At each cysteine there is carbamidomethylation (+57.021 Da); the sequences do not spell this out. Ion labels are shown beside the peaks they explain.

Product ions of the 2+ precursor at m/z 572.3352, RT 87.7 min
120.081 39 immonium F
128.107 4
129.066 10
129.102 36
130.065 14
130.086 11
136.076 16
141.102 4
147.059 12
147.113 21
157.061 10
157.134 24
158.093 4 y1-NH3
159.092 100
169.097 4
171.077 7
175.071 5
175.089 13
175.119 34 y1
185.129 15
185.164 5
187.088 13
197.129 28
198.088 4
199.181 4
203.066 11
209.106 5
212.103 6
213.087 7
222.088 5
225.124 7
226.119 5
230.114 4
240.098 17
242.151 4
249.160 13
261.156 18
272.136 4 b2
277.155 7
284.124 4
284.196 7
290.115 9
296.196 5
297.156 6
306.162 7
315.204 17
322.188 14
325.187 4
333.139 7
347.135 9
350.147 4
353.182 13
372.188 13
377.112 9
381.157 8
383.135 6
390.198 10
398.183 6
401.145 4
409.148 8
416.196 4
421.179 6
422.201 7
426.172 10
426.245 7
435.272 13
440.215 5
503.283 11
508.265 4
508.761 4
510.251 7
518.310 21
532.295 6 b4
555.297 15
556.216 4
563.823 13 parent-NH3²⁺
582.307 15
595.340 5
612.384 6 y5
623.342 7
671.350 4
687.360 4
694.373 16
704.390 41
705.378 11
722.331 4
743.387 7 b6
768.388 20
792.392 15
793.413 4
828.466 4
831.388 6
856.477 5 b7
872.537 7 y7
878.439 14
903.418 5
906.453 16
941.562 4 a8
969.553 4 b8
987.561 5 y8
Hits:
* RDFLPNLLR | 0.90
Mods: none
Formula: C52H86N16O13
Theoretical neutral mass: 1142.6560 Da
Precursor mass error: -0.2 ppm
Bonds covered: 6 of 8
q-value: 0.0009

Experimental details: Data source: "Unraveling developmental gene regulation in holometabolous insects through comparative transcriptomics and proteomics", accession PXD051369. Derived from Bombyx mori. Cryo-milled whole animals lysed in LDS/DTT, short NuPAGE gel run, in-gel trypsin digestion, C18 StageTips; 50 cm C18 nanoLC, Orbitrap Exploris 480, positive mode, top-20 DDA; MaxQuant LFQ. Enzyme used for proteolysis: trypsin. Spectra were recorded on Orbitrap Exploris 480 using HCD fragmentation.